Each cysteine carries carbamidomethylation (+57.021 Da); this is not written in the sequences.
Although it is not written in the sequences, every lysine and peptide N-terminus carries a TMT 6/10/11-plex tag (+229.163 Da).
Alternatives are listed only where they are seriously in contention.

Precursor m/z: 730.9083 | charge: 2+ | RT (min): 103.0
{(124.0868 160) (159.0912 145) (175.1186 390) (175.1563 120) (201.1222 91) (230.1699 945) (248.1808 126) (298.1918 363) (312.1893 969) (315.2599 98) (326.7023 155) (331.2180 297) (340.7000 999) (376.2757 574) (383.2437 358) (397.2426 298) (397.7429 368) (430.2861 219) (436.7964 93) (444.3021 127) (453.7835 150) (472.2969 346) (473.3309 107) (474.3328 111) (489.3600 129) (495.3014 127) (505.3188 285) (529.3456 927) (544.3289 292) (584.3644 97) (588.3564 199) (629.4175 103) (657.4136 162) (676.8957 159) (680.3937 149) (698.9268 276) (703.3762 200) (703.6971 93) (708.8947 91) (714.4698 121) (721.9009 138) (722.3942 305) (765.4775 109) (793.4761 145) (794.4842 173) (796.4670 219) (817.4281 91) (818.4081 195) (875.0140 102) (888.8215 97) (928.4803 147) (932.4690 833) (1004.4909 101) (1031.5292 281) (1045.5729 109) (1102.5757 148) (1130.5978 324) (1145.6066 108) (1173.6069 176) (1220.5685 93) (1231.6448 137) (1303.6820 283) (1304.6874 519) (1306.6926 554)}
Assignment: TVNICDIGAIR - 0.99
Chemical formula: C59[13C]4H110N17[15N]O19S | Monoisotopic mass: 1459.8020 Da | Cleavages seen: 8 of 10 | Protein match: Complement component C6 (C6, A0ABI7YTL9) | Position in protein: 906-916 | Organism: Felis catus | Neutral mass: 1459.802 Da
Fragment ions: y1 = 175.12 | cleaved tag = 230.17 | b1 = 331.22 | b2 = 430.29 | y5 = 529.35 | b3 = 544.33 | a4 = 629.42 | b4 = 657.41 | prec-18^2 = 721.90 | prec-17^2 = 722.39 | b6 = 932.47 | y9 = 1031.53 | b8 = 1102.58 | y10 = 1130.60 | b9 = 1173.61

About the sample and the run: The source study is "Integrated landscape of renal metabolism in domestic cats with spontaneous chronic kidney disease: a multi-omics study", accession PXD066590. Origin (species): Felis catus. Conditions of this sample: material: kidney medulla. The proteins underwent trypsin digestion. Instrument used: Orbitrap Fusion Lumos.